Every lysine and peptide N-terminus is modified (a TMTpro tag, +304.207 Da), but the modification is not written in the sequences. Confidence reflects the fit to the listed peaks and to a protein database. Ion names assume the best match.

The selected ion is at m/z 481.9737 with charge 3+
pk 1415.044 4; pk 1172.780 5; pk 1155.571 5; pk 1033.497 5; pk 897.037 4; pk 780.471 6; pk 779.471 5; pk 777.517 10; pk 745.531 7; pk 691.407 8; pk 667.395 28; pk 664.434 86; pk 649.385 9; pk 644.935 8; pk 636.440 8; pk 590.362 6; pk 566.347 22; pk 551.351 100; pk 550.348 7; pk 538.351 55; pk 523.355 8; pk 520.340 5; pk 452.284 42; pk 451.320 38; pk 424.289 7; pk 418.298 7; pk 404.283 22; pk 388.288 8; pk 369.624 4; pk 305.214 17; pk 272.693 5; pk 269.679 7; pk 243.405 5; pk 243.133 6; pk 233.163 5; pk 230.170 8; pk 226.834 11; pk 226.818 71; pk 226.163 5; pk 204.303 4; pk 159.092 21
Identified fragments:
451.320: y_1
226.163: y_1++
538.351: y_2
269.679: y_2++
667.395: y_3
780.471: y_4
452.284: b_1
551.351: b_2
664.434: b_3
777.517: b_4
520.340: y_2-H2O
649.385: y_3-H2O
424.289: a_1
523.355: a_2
636.440: a_3
243.133: int IE
305.214: whole tag
Candidate peptides:
- FVIIESK	confident, 99%
Modified residues: only the fixed ones | Calculated monoisotopic mass: 1442.8994 Da | Precursor error: -0.1 ppm | Bond coverage: 6 of 6 | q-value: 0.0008 | Taxon: Bdellovibrio bacteriovorus | Precursor neutral mass: 1442.899 Da | Order taken from the database: none

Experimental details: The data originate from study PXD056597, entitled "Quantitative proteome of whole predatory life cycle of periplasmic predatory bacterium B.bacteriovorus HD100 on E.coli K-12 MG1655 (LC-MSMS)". This sample is of Bdellovibrio bacteriovorus HD100 origin. Conditions of this sample: strain: HD100 and K-12 MG1655; material: cell pellet; genotype: wild type; medium: Ca/HEPES buffer. The digest was prepared with trypsin. The data come from Orbitrap Fusion Lumos.